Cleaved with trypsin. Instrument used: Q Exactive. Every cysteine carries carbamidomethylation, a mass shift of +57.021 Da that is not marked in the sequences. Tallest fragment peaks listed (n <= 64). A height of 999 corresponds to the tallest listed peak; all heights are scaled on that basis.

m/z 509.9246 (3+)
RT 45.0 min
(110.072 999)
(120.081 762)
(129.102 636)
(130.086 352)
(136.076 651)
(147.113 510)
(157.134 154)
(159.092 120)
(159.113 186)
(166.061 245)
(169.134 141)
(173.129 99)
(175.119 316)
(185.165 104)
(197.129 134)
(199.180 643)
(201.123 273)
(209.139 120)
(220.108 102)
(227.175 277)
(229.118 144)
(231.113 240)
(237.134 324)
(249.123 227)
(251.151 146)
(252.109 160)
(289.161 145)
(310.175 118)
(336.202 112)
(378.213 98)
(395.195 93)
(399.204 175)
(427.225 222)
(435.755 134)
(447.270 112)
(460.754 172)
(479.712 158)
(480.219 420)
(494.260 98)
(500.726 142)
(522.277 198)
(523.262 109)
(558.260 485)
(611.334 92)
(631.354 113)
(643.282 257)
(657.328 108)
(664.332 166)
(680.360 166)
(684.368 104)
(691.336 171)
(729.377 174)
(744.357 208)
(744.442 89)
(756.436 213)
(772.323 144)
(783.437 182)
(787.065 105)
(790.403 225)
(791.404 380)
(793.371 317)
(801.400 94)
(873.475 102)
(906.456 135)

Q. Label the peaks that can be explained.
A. y1 +K (147.113) | y2 +Y (310.175) | y6 (756.436) | b2 +HN (252.109) | b4 +ID (480.219) | b5 +Y (643.282) | b6 +E (772.323) | y1-H2O (129.102) | y1-NH3 (130.086) | int PVHL (447.270) | imm H (110.072) | imm Y (136.076)

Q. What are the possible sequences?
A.
1. HNIDYEPVHLYK, 99%
Another precursor seems to contribute: EFSVYM[+15.9949]TK/2 at m/z 510.74, with y3 (395.195) | y4 (558.260) | y5 (657.328) | y6 (744.357)